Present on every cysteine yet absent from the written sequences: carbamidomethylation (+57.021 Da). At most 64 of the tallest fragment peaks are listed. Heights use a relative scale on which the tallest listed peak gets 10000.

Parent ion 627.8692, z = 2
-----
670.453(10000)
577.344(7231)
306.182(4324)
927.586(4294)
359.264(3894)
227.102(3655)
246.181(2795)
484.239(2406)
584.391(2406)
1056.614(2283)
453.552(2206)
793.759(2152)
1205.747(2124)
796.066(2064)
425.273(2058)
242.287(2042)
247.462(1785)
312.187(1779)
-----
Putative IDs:
  TPESK[Acetyl]PTILVK | 0.99
Modified residues: acetylation on K5 | Molecular formula: C57H99N13O18 | Calculated mass: 1253.7231 Da | Precursor error: +0.6 ppm | Explained intensity: 61% | Bond coverage: 5 of 10 | Protein: RRP15-like protein (RRP15, Q9Y3B9) | Protein positions: 104-114 | Taxon: Homo sapiens | Observed mass: 1253.724 Da | Order not shown by the fragments: P2-E3, S4-K5, P6-I8, V10-K11
Assignments: 227.102 -> int. PE | 246.181 -> y2 | 359.264 -> y3 | 425.273 -> int. PTIL | 484.239 -> int. PESK[Acetyl] | 577.344 -> y10^2 | 670.453 -> y6 | 927.586 -> y8

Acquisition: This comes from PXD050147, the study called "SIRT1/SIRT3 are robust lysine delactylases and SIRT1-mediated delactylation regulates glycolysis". This one is from Homo sapiens. Sample details: strain: HepG2; material: cells; health: hepatoblastoma; genotype: wild type; extract: lysine acetylation peptide enrichment (pan anti-Kac). Proteolysis: trypsin. Instrument used: Q Exactive HF. Fragmentation used: HCD.